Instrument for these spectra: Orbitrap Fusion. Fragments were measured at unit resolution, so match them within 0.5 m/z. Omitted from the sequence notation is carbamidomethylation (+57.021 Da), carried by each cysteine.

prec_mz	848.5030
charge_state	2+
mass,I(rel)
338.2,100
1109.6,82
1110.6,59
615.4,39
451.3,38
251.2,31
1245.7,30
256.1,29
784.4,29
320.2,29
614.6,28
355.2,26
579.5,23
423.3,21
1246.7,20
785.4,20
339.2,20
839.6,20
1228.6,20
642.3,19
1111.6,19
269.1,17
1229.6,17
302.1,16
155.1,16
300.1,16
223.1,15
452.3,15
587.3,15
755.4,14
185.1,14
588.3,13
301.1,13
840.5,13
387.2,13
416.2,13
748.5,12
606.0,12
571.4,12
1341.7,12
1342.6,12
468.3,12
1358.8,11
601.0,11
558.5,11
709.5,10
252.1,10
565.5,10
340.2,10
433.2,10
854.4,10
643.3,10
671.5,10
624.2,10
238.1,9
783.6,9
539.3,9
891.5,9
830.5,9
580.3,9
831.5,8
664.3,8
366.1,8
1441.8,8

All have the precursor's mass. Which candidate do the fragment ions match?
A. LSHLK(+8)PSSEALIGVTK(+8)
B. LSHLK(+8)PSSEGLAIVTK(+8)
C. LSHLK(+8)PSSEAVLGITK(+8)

Best fit: B
Matched fragment ions of the b and y series: 14 for A, 18 for B and 13 for C.

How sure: 99%
Assignments:
ion	m/z
y1	155.1
y2-H2O	238.1
y2	256.1
b3-H2O	320.2
b3	338.2
y3	355.2
a4	423.3
b4-H2O	433.2
b4	451.3
b4 isotope	452.3
y4	468.3
y5	539.3
b11++	579.5
b5	587.3
y7	709.5
y14++	748.5
a8	830.5
precursor-H2O++	839.6
y11	1109.6
y11 isotope	1110.6
b12	1228.6
b12 isotope	1229.6
y12	1245.7
y12 isotope	1246.7
b13	1341.7
b13 isotope	1342.6
y13	1358.8